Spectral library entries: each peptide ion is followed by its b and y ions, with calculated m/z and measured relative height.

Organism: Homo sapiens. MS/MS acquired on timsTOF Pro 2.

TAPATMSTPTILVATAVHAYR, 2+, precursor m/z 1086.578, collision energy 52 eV
270.145=1.00 b3,341.182=0.92 b4,409.219=0.54 y3,442.230=0.98 b5,546.278=0.19 y4,
573.270=0.42 b6,645.347=0.71 y5,660.302=0.73 b7,716.384=0.34 y6,761.350=0.19 b8,
817.432=0.37 y7,888.469=0.37 y8,987.537=0.88 y9,1100.621=0.24 y10,1284.687=0.22 b13,
1355.724=0.95 b14,1411.806=0.75 y13,1599.885=0.36 y15

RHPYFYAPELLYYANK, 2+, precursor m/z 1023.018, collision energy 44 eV
294.167=0.39 b2,495.256=0.67 y4,658.320=0.72 y5,771.404=0.37 y6,864.415=0.28 b6,
935.452=0.83 b7,1032.505=0.30 b8,1110.583=0.76 y9,1181.620=1.00 y10,1274.632=0.37 b10,
1491.752=0.22 y12,1550.779=0.94 b12

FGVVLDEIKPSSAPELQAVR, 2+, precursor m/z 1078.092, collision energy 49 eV
205.097=0.92 b2,345.224=0.39 y3,403.234=1.00 b4,473.283=0.17 y4,586.367=0.53 y5,
631.345=0.17 b6,760.388=0.66 b7,812.462=0.17 y7,873.472=0.67 b8,883.500=0.69 y8,
970.532=0.33 y9,1001.567=0.20 b9,1057.564=0.16 y10,1154.616=0.41 y11,1282.711=0.41 y12,
1395.795=0.20 y13

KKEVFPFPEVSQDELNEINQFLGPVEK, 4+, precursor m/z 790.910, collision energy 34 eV
236.642=1.00 y4 2+,276.155=0.20 y2,321.695=0.81 y6 2+,438.753=0.50 b7 2+,459.258=0.38 y8 2+,
472.277=0.43 y4,485.308=0.24 b4,487.279=0.50 b8 2+,516.280=0.22 y9 2+,529.298=0.71 y5,
551.800=0.24 b9 2+,601.334=0.45 b10 2+,632.377=0.29 b5,642.382=0.37 y6,644.850=0.57 b11 2+,
708.880=0.32 b12 2+,729.429=0.20 b6,766.393=0.39 b13 2+,789.451=0.20 y7,830.914=0.47 b14 2+,
876.498=0.39 b7,887.457=0.35 b15 2+,917.509=0.36 y8,944.478=0.34 b16 2+,1008.999=0.40 b17 2+,
1031.552=0.32 y9,1065.541=0.11 b18 2+,1102.593=0.09 b9,1122.563=0.20 b19 2+,1143.068=0.51 y20 2+,
1144.636=0.08 y10,1186.592=0.09 b20 2+,1260.126=0.18 b21 2+

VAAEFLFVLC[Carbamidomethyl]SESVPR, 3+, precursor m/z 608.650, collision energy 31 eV
272.172=0.24 y2,631.345=0.98 b6,674.347=0.22 y6,877.482=1.00 b8,947.461=0.51 y8,
1046.530=0.24 y9

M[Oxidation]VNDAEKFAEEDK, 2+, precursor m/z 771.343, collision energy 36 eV
262.140=0.40 y2,361.154=0.63 b3,391.182=0.15 y3,476.181=0.63 b4,520.225=0.75 y4,
547.218=0.85 b5,591.262=0.45 y5,676.261=0.82 b6,738.330=0.51 y6,866.425=1.00 y7,
995.468=0.15 y8,1022.461=0.35 b9,1151.504=0.62 b10,1181.532=0.83 y10,1295.575=0.52 y11,
1395.573=0.32 b12

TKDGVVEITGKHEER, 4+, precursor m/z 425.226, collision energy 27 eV
230.150=0.05 b2,285.635=0.31 y4 2+,304.162=0.21 y2,345.177=0.18 b3,349.683=0.49 y5 2+,
378.193=0.44 y6 2+,402.198=0.09 b4,428.717=0.36 y7 2+,433.204=0.53 y3,472.258=0.12 b9 2+,
485.259=0.20 y8 2+,501.267=0.37 b5,549.781=0.11 y9 2+,570.263=1.00 y4,599.315=0.06 y10 2+,
600.335=0.02 b6,698.358=0.10 y5,729.378=0.06 b7,755.379=0.30 y6,856.427=0.29 y7,
969.511=0.02 y8,1098.554=0.05 y9

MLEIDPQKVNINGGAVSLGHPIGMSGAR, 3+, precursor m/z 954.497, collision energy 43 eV
245.132=0.13 b2,346.181=0.26 y7 2+,374.174=0.78 b3,463.237=0.54 y9 2+,487.258=0.13 b4,
491.748=0.47 y10 2+,578.271=0.13 y6,602.285=0.73 b5,755.390=0.53 b14 2+,788.408=0.13 y8,
790.902=0.83 y17 2+,790.909=1.00 b15 2+,904.465=0.31 y19 2+,953.999=0.15 y20 2+,955.492=0.82 b8,
982.489=0.67 y10,1018.047=0.17 y21 2+,1037.541=0.17 b20 2+,1054.560=0.49 b9,1086.068=0.53 b21 2+,
1095.573=0.64 y11,1130.603=0.18 y23 2+,1188.116=0.60 y24 2+,1244.658=0.31 y25 2+,1280.156=0.14 b25 2+,
1281.687=0.31 b11,1452.752=0.53 b13

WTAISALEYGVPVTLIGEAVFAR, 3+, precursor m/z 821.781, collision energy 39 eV
359.171=0.22 b3,393.224=0.27 y3,431.743=0.35 y8 2+,472.255=0.12 b4,492.293=0.11 y4,
538.809=0.16 y10 2+,563.330=0.33 y5,630.325=0.05 b6,636.869=0.23 y12 2+,692.373=0.21 y6,
743.409=0.16 b7,749.394=1.00 y7,862.478=0.57 y8,872.451=0.10 b8,975.562=0.28 y9,
1035.515=0.11 b9,1076.610=0.19 y10,1092.536=0.25 b10,1175.678=0.20 y11,1191.604=0.16 b11,
1272.731=0.13 y12,1387.726=0.04 b13,1428.821=0.11 y14